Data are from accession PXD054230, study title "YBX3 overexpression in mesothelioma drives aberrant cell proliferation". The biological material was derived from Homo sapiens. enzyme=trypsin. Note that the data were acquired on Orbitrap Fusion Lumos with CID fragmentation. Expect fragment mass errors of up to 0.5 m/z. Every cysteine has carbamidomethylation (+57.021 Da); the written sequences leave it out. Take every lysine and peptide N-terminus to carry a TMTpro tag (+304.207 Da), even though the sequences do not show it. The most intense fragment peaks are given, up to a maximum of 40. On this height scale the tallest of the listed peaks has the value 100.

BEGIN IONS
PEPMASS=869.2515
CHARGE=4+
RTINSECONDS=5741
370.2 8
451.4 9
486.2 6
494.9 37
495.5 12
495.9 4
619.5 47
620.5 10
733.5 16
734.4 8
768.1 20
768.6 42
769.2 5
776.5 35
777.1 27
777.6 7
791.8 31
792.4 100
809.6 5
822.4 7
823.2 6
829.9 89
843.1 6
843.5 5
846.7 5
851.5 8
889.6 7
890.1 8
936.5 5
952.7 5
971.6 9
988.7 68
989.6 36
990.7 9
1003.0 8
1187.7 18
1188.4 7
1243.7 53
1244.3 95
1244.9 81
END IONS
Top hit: DTIVLLCKPEPELNAAIPSANPAK [0.90]
Formula: C137[13C]21H264N32[15N]6O45S | Precursor mass error: -0.5 ppm | Cleavages seen: 8 of 23 | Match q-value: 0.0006 | Measured neutral mass: 3472.977 Da
Matched peaks: y1 (451.4); y3 (619.5); y7 (988.7); y7++ (494.9); y10 (1243.7); b5 (846.7); b8++ (776.5); b10++ (889.6); b16++ (1187.7); y7-NH3 (971.6); y4 or b4 (733.5); y3 M+1 (620.5); y7 M+1 (989.6)